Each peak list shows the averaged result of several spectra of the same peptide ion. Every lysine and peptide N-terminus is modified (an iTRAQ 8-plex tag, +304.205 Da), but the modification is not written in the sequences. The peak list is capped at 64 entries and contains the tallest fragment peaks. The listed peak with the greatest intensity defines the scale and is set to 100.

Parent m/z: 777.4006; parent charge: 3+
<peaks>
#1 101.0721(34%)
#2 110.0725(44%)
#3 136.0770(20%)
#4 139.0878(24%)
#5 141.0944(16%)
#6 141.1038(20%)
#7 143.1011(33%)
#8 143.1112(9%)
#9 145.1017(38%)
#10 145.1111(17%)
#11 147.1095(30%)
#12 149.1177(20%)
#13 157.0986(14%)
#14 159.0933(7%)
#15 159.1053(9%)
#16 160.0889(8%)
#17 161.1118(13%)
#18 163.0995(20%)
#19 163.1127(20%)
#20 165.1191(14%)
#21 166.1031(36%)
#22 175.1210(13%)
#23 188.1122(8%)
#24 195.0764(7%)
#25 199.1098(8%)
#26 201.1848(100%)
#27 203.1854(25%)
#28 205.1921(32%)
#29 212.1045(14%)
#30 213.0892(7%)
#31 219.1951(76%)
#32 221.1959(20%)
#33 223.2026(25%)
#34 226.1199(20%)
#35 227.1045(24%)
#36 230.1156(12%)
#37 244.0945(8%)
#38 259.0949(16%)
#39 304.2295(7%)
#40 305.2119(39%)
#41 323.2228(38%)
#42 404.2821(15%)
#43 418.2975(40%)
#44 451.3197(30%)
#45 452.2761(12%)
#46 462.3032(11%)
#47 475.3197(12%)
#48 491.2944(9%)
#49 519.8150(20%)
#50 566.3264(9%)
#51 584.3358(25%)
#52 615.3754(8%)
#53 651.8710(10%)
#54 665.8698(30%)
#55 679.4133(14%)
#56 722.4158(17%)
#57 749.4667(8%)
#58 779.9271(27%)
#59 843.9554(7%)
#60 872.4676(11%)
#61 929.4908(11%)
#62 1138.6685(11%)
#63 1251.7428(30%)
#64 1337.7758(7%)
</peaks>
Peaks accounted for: 491.2944 -> b1, 462.3032 -> b2++, 519.8150 -> b3++, 584.3358 -> b4++, 665.8698 -> b5++, 722.4158 -> b6++, 779.9271 -> b7++, 843.9554 -> b8++, 872.4676 -> b9++, 929.4908 -> b10++, 226.1199 -> y2-H2O, 227.1045 -> y2-NH3, 101.0721 -> imm(Q), 136.0770 -> imm(Y), 159.0933 -> imm(W), 305.2119 -> tag ion
Rank 1: WKDEYLDQGNQTQP
Certainty: very strong
Other contenders: none found
Mods: only the fixed ones
Molecular formula: C89[13C]14H156N26[15N]2O33
Calculated monoisotopic mass: 2329.1800 Da
Organism: Escherichia coli
Residues the ladder does not order: Q11-P14

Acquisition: Biological source: Escherichia coli. These are HCD spectra.